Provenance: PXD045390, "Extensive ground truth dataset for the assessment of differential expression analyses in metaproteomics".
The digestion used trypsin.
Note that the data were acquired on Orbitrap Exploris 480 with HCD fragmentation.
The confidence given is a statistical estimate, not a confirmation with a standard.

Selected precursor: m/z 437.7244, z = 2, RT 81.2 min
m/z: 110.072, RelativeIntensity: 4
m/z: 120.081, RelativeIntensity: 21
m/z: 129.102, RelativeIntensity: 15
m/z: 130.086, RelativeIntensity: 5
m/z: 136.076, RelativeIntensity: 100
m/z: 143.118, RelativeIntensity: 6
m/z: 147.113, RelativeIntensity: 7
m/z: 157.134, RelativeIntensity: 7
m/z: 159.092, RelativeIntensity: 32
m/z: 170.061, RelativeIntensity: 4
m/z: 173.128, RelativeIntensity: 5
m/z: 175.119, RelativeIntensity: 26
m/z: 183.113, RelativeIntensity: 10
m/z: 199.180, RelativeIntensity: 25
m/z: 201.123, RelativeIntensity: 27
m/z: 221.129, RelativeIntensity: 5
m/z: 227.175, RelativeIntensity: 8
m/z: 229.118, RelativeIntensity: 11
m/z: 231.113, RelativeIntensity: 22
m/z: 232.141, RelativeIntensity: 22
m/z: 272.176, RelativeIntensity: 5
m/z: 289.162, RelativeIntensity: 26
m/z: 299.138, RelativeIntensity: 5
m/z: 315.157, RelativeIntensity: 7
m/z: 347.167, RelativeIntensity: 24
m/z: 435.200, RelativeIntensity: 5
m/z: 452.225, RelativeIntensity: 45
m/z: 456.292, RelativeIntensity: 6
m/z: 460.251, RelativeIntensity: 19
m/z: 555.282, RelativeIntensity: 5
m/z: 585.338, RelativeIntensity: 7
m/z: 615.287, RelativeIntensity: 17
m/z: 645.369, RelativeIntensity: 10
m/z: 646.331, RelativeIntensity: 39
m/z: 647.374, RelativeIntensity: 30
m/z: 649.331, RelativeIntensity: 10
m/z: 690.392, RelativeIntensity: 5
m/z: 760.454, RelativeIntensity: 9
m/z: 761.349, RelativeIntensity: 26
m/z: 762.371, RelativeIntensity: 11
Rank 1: LDWVEGR 98%
Molecular formula: C39H59N11O12 | Calculated monoisotopic mass: 873.4345 Da | Precursor error: -0.3 ppm | Explained intensity: 27% | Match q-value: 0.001 | Protein: YcaO-like family protein (DLJ82_7297, A0A2Z4YT02) | Protein's organism: Rhizobium leguminosarum | Precursor neutral mass: 873.434 Da | Order taken from the database: L1-D2, V4-E5
Ions assigned: [(159.09, "immonium W"), (175.12, "y1"), (201.12, "a2"), (229.12, "b2"), (232.14, "y2"), (315.16, "y5-NH3 2+"), (460.25, "y4"), (646.33, "y5")]